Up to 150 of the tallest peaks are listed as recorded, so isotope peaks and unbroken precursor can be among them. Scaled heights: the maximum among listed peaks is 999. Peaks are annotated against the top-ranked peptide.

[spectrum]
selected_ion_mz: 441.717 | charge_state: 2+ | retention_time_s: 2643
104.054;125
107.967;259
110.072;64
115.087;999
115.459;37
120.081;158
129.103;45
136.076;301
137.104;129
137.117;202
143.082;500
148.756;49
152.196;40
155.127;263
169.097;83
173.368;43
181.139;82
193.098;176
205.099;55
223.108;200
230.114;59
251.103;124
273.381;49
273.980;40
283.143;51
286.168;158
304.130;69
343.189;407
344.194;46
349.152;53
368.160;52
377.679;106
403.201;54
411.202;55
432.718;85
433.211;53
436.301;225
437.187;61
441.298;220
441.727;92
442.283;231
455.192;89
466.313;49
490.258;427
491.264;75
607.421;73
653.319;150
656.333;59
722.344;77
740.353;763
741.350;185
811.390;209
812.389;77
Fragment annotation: 104.054 = immonium M, 115.087 = a2, 120.081 = immonium F, 136.076 = immonium Y, 137.117 = y1-H2O, 143.082 = b2, 155.127 = y1, 205.099 = int FG, 223.108 = int SY-CO, 230.114 = b3, 251.103 = int SY, 286.168 = y2, 343.189 = y3, 344.194 = y3 M+1, 368.160 = int YFG, 455.192 = int SYFG, 490.258 = y4, 491.264 = y4 M+1, 653.319 = y5, 722.344 = y6-H2O, 740.353 = y6, 741.350 = y6 M+1, 811.390 = y7, 812.389 = y7 M+1
Proposed sequence: AASYFGMK(+8)
Confidence: 99%
Calculated monoisotopic mass: 881.4197 Da
Share of listed intensity explained: 68%
Bonds covered: 7 of 7
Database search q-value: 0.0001
Protein: Sphingosine-1-phosphate lyase 1 (SGPL1, O95470)
Protein's organism: Homo sapiens
Precursor neutral mass: 881.419 Da
Order not shown by the fragments: none

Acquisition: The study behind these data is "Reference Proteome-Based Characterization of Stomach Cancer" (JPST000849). The sample under study is from Homo sapiens. Peptides were generated by digestion with trypsin. Fragmentation by HCD; spectra measured on Q Exactive.